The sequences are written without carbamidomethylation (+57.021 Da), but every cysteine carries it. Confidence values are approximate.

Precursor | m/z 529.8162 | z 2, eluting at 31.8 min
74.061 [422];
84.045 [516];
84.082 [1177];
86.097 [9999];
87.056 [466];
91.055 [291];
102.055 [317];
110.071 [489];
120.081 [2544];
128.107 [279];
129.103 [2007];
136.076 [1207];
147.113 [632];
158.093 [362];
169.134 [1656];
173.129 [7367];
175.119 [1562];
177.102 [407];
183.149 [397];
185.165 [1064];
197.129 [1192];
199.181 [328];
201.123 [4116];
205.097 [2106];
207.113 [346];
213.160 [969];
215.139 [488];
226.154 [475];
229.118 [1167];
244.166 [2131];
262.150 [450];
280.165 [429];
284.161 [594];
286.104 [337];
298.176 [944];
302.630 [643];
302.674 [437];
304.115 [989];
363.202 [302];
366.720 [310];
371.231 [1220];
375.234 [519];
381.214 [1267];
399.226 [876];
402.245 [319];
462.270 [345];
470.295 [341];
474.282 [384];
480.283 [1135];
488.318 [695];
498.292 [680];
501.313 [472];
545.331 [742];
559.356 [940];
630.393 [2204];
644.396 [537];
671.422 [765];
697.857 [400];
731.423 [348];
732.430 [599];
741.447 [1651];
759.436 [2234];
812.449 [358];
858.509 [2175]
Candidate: SIVEAALLSR
How sure: near certain, 99%
Mods: none | Formula: C46H83N13O15 | Calculated mass: 1057.6132 Da | Bond coverage: 8 of 9 | Source protein: Metal dependent protein hydrolase (EmuJ_001092000, A0A068YLV6) | Location: 203-212 | Organism: Echinococcus multilocularis | Measured neutral mass: 1057.618 Da
Fragment assignments:
- immonium E-H2O, 84.045
- immonium L/I, 86.097
- immonium E, 102.055
- y1-NH3+, 158.093
- a2+, 173.129
- y1+, 175.119
- IV-CO internal, 185.165
- b2+, 201.123
- IV internal, 213.160
- VE internal, 229.118
- y2+, 262.150
- y3+, 375.234
- y4+, 488.318
- y5+, 559.356
- y6+, 630.393
- y7+, 759.436
- y8+, 858.509

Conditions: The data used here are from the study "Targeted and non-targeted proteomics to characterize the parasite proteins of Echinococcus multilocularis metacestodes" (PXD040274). Origin (species): Echinococcus multilocularis. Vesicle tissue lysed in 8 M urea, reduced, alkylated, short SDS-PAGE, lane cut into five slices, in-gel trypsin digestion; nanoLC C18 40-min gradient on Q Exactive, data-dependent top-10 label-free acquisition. Sample details: material: metacestode vesicle tissue; method: nanoLC C18, Q Exactive, data-dependent label-free. Proteins were cut into peptides with trypsin. Fragmented by HCD.